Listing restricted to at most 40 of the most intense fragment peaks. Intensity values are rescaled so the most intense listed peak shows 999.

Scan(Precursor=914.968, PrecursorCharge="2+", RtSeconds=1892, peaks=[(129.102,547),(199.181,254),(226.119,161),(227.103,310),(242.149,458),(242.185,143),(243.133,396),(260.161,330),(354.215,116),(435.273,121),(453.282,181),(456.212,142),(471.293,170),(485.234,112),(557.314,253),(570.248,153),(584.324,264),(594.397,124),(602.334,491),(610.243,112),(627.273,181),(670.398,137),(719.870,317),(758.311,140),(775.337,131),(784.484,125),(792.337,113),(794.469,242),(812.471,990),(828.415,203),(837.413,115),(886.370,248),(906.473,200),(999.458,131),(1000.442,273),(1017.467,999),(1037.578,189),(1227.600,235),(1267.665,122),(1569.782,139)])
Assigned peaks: {"226.119": "int PQ", "242.149": "y2-H2O", "242.185": "int LK", "243.133": "y2-NH3", "260.161": "y2", "453.282": "b5-H2O", "456.212": "int PQTE", "471.293": "b5", "570.248": "int PQTEN", "584.324": "b6-H2O", "602.334": "b6", "627.273": "int PQTENG", "719.870": "b14²⁺", "775.337": "y7-NH3", "794.469": "b8-H2O", "812.471": "b8", "999.458": "y9-H2O", "1000.442": "y9-NH3", "1017.467": "y9", "1037.578": "b10", "1227.600": "y11", "1267.665": "b12", "1569.782": "b15"}
Putative IDs: {"AALKSMPLPQTENGMQL": 0.90}
PTMs: none; Chemical formula: C78H133N21O25S2; Share of listed intensity explained: 68%; Protein match: FHA domain containing protein (Amuc_0726, B2UQ28); Location: 182-198; Protein's organism: Akkermansia muciniphila; Precursor neutral mass: 1827.921 Da

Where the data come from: Sample from Akkermansia muciniphila ATCC BAA-835. Sample details: strain: MucT (ATCC BAA-835); material: cells; medium: basal medium; treatment: vehicle control; time: 21 h. Proteolytic enzyme: trypsin. Fragmentation was carried out by HCD, with Orbitrap Exploris 480 as the instrument.